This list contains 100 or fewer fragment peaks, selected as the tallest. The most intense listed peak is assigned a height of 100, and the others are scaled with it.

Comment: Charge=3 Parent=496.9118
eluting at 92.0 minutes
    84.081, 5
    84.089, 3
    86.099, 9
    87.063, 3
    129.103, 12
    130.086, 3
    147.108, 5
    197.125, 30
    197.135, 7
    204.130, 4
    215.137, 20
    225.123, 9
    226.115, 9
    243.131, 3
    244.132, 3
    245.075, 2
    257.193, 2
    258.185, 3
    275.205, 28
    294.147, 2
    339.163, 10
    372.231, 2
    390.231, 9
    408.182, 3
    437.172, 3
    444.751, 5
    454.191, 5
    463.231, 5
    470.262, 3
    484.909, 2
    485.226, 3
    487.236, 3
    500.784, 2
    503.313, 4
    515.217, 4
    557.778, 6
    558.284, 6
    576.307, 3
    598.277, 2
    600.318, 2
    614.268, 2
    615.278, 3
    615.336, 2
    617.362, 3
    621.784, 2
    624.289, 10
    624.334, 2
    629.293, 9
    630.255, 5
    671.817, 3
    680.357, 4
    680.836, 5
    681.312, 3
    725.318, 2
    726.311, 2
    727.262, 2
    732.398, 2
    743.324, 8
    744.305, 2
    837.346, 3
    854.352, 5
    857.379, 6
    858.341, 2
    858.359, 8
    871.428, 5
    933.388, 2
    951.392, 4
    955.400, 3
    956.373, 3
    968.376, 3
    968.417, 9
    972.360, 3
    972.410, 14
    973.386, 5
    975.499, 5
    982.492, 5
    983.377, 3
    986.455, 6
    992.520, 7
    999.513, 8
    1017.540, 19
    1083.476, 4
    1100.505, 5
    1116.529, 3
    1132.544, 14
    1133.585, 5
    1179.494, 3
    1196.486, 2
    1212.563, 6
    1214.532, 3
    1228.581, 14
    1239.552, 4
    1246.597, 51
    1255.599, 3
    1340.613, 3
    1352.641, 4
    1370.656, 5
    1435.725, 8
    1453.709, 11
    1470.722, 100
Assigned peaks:
84.081 → immonium K-NH3
86.099 → immonium L/I
129.103 → y1-H2O
130.086 → y1-NH3
215.137 → a2
225.123 → b2-H2O
243.131 → b2
258.185 → y2-NH3
275.205 → y2
339.163 → b3-H2O
372.231 → y3-H2O
390.231 → y3
444.751 → y7 2+
454.191 → b4-H2O
503.313 → y4
515.217 → internal NDER
557.778 → y9-H2O 2+
558.284 → y9-H2O 2+ 13C
617.362 → y5
671.817 → b11 2+
680.357 → y11 2+
732.398 → y6
854.352 → b7-H2O
968.417 → b8-H2O
999.513 → y8-H2O
1017.540 → y8
1132.544 → y9
1214.532 → b10
1228.581 → y10-H2O
1246.597 → y10
Proposed peptide: ELNDERDNIDKK
Certainty: very high
Lower-ranked matches: none in contention
PTMs: none
Theoretical neutral mass: 1487.7216 Da
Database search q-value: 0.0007
Order not fixed by the main ion series: none

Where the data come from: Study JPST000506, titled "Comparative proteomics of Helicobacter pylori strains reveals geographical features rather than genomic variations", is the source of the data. Protease used: trypsin.